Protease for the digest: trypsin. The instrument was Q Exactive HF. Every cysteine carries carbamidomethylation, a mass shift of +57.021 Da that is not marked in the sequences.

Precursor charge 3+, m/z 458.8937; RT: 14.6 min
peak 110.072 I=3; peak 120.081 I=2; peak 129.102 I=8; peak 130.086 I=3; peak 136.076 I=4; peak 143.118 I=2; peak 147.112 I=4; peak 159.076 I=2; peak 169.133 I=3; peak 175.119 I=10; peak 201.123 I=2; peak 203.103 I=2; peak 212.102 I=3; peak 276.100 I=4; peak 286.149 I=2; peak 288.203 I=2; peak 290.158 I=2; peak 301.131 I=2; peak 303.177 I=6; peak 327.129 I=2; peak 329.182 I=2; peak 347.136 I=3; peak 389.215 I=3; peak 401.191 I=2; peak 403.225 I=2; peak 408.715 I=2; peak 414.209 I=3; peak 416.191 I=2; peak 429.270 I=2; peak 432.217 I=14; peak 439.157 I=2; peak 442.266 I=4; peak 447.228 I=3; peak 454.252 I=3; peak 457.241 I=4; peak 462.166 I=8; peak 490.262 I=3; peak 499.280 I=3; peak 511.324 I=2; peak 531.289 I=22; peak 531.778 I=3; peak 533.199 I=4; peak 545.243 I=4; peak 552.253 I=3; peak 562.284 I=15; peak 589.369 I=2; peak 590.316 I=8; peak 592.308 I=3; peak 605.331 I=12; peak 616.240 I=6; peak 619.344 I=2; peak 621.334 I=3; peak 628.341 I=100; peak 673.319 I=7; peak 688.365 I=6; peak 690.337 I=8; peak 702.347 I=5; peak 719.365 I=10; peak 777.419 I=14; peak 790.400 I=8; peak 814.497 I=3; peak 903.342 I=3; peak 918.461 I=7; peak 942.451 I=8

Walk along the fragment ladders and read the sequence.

Precursor: m/z 458.8937; charge: 3+; neutral mass: 1373.659 Da.

y series, reading in from the C-terminus, initial value water plus a proton (19.018):
y1 175.119: +156.101 = R
y2 303.177: +128.058 = Q
y3 432.217: +129.040 = E
y4 531.289: +99.072 = V
y5 628.341: +97.052 = P
MH+ exceeds the last y ion by 746.33, corresponding to an unresolved gap

b ladder, starting at 1.007 for a proton, read from the N-terminus:
b2 276.100: +275.093 = a mass that would fit M(+15.99) + Q
b3 347.136: +71.036 = A
b4 462.166: +115.030 = D
b5 533.199: +71.033 = A

Joining the ladders at b 533.199 and y 628.341: 214.13 = a mass that would fit L/I + T

Combined: <gap 275.093>ADA<gap 214.13>PVEQR. These steps give only the mass of each gap.

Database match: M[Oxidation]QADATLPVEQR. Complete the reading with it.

275.093: M[Oxidation]Q, 275.094 by calculation
214.13: TL, 214.132 by calculation
Total: 1373.661 Da calculated, 1373.659 Da from the precursor.

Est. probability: 99%
Peak annotations: 628.341 y(5), 531.289 y(4), 432.217 y(3), 175.119 y(1), 462.166 b(4), 616.240 b(6)-H2O, 303.177 y(2), 533.199 b(5), 276.100 b(2), 347.136 b(3), 414.209 y(3)-H2O, 212.102 b(2)-CH4SO, 286.149 y(2)-NH3